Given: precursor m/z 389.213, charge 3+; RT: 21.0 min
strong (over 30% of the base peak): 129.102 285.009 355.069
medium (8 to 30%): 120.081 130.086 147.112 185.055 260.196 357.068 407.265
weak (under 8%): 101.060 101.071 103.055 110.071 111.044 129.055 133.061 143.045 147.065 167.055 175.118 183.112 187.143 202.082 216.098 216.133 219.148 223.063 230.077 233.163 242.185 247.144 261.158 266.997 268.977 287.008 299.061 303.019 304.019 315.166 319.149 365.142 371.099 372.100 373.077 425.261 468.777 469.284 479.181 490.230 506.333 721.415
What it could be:
#1 DNSKSQVFLK (prob. 99%)
Matched intensity: 35% | Cleavages seen: 7 of 9 | Observed mass: 1164.617 Da
Interpreted peaks: 101.071 = imm. Q; 120.081 = imm. F; 129.102 = y1-H2O; 130.086 = y1-NH3; 147.112 = y1; 202.082 = a2; 230.077 = b2; 242.185 = y2-H2O; 260.196 = y2; 315.166 = int(SQV); 407.265 = y3; 425.261 = y7²⁺; 468.777 = y8²⁺; 506.333 = y4; 721.415 = y6

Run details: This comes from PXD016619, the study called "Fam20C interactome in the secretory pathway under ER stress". The sample was prepared from Homo sapiens. Protein digestion was performed with trypsin. Spectra were acquired by HCD fragmentation; the instrument was Q Exactive.